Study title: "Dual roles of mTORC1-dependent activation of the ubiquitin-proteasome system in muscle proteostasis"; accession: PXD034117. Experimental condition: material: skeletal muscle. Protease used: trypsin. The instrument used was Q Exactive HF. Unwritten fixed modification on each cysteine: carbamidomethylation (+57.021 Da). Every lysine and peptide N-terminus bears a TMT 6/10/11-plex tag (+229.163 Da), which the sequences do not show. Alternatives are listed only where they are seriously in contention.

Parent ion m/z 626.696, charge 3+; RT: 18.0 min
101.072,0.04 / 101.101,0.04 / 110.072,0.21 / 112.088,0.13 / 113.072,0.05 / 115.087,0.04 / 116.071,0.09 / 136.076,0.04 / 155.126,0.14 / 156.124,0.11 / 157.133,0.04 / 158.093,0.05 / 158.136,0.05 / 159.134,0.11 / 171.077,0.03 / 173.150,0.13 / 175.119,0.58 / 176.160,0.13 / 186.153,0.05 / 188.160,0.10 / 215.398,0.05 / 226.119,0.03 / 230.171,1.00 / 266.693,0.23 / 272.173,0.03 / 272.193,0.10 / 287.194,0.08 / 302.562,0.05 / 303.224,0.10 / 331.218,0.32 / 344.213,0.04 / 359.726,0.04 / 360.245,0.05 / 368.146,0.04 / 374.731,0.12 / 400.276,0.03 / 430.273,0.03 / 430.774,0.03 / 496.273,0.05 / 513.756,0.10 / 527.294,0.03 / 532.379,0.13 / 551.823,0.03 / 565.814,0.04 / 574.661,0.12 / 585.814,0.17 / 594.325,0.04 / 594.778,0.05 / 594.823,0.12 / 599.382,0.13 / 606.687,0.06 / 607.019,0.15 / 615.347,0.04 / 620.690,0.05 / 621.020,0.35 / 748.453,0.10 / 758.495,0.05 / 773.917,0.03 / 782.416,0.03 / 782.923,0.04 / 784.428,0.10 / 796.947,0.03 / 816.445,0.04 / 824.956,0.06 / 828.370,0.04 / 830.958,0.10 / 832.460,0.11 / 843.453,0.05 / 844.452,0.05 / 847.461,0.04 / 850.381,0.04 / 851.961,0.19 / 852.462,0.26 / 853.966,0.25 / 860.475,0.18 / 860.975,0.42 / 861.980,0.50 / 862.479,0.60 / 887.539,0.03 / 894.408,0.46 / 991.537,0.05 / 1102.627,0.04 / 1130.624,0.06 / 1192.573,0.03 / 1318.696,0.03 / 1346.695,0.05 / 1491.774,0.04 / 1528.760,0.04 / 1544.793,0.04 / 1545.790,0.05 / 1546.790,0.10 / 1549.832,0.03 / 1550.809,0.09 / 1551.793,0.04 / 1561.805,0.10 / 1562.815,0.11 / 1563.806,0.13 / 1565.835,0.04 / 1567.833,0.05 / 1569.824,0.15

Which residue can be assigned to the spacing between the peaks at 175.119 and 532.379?
The spacing of 357.260 matches lysine (K) with a TMT 6/10/11-plex tag, whose residue mass is 357.258.

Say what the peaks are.
112.088 [immonium R-NH3], 158.093 [y1-NH3], 175.119 [y1], 230.171 [tag ion], 266.693 [y2++], 287.194 [b1], 331.218 [y3++], 374.731 [y4++], 496.273 [y6++], 532.379 [y2], 565.814 [b6++], 620.690 [precursor-H2O+++], 621.020 [precursor-NH3+++], 748.453 [y4], 758.495 [b3], 860.475 [y5-NH3], 887.539 [b4], 991.537 [y6], 1102.627 [a6], 1130.624 [b6], 1318.696 [a8], 1346.695 [b8]

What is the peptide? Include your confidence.
GKNENESEKR (0.99)

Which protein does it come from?
Eukaryotic translation initiation factor 1A, X-chromosomal (Eif1ax, Q8BMJ3), residues 15 to 24; number of other genes with the same peptide: 15.

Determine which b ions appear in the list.
b1, b3, b4, b6 and b8.